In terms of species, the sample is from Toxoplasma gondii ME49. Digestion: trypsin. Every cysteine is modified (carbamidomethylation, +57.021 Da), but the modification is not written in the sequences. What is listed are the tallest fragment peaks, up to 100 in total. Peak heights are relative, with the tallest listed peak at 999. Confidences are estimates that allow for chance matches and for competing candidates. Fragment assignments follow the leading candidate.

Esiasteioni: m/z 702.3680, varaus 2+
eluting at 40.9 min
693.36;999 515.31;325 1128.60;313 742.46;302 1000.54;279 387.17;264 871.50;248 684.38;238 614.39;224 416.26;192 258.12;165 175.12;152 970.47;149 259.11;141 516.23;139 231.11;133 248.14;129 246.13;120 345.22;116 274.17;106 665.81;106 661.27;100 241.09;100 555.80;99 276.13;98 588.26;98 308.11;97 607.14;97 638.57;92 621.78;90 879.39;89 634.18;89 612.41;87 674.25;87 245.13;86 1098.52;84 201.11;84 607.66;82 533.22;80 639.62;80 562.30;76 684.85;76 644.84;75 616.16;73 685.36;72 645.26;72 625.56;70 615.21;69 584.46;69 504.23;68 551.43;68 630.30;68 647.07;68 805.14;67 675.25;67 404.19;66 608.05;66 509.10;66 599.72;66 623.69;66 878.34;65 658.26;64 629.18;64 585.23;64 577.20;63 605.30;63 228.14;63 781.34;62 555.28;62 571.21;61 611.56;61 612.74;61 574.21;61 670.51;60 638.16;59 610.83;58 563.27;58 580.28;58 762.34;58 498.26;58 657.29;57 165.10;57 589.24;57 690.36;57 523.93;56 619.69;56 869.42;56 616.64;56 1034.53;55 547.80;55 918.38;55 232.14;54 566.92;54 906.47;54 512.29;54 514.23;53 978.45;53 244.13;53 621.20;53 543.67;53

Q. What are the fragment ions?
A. 175.12: y1; 248.14: a2; 258.12: b2-H2O; 259.11: b2-NH3; 276.13: b2; 387.17: b3-NH3; 404.19: b3; 416.26: y4; 555.80: y10-H2O^2+; 614.39: y6; 645.26: b5-NH3; 693.36: precursor-H2O^2+; 742.46: y7; 871.50: y8; 970.47: b8-H2O; 1000.54: y9; 1128.60: y10

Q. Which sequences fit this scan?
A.
1. QFQEEQVVAAVR (prob. 99%)